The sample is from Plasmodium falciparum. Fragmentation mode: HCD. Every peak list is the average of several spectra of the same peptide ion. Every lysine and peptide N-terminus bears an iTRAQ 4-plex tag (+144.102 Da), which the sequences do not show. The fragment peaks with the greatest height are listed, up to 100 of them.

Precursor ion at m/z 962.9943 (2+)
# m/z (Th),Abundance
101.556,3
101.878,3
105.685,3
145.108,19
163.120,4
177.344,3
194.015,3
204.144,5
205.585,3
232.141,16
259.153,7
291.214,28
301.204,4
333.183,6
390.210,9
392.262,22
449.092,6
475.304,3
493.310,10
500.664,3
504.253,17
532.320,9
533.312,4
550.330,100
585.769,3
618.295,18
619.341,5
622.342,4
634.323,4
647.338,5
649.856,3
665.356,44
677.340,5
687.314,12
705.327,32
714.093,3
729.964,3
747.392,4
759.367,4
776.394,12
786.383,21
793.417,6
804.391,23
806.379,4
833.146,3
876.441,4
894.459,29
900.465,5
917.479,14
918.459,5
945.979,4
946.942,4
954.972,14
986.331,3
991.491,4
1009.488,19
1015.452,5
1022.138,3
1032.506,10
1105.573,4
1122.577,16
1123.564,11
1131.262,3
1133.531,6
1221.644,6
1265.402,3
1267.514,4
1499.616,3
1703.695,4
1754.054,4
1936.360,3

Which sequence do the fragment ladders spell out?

Since the precursor at m/z 962.9943 has charge 2+, its neutral mass is 1923.974 Da.

y series, read from the C-terminus, beginning at water plus a proton (19.018):
y1 291.214: +272.196 = K(+144.10)
y2 392.262: +101.048 = T
y3 493.310: +101.048 = T
y4 550.330: +57.020 = G
Gap between the last y ion and the whole peptide (MH+): 1374.65 = unidentified residues

The b ladder begins at 1.007 (a proton) and is read from the N-terminus:
b1 232.141: +231.134 = S with the terminal +144.10
b3 390.210: +158.069 = possibly A + S, or G + T
b4 504.253: +114.043 = N
b5 618.295: +114.042 = N
b6 705.327: +87.032 = S
b7 804.391: +99.064 = V
b8 917.479: +113.088 = L/I
b9 1032.506: +115.027 = D

b 1032.506 plus y 550.330 differs from the neutral mass plus two protons by 343.15 = unidentified residues

Putting the steps together: S[158.069]NNSVLD[343.15]GTTK. This is not a full sequence. L stands for leucine or isoleucine, which have the same mass.

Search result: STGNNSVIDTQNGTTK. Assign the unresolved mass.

The gap of 158.069 is TG, calculated 158.069.
The gap of 343.15 is TQN, calculated 343.149.
Its calculated mass is 1923.974 Da, and the precursor gives 1923.974.

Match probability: 0.99
Peak labels: 145.108 (intact tag), 204.144 (a1), 232.141 (b1), 291.214 (y1), 390.210 (b3), 392.262 (y2), 475.304 (y3-H2O), 493.310 (y3), 504.253 (b4), 532.320 (y4-H2O), 550.330 (y4), 618.295 (b5), 677.340 (a6), 687.314 (b6-H2O), 705.327 (b6), 776.394 (a7), 786.383 (b7-H2O), 804.391 (b7), 917.479 (b8), 1032.506 (b9)